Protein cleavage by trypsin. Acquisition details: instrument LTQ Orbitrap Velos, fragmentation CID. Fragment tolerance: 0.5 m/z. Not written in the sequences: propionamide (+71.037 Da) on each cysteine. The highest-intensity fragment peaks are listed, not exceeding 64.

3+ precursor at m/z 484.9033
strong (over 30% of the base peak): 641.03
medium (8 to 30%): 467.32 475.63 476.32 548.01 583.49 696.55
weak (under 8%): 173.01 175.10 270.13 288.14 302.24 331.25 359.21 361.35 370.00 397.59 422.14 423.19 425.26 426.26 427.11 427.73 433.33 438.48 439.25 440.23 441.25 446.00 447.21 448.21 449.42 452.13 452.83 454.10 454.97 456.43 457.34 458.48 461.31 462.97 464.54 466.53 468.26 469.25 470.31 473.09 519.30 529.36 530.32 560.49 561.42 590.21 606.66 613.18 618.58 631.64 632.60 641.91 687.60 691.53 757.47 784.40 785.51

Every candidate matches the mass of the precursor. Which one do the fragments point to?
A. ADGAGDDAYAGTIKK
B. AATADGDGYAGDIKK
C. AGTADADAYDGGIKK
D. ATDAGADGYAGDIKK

Answer: D
b and y ions that find a matching peak: 2 for A, 5 for B, 3 for C and 12 for D.

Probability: 99%
Labelled peaks: 173.01 b_2, 270.13 b_3-H2O, 288.14 b_3, 359.21 b_4, 426.26 y_8++, 475.63 b_11++, 519.30 y_10++, 548.01 y_11++, 583.49 y_12++, 641.03 y_13++, 691.53 y_14++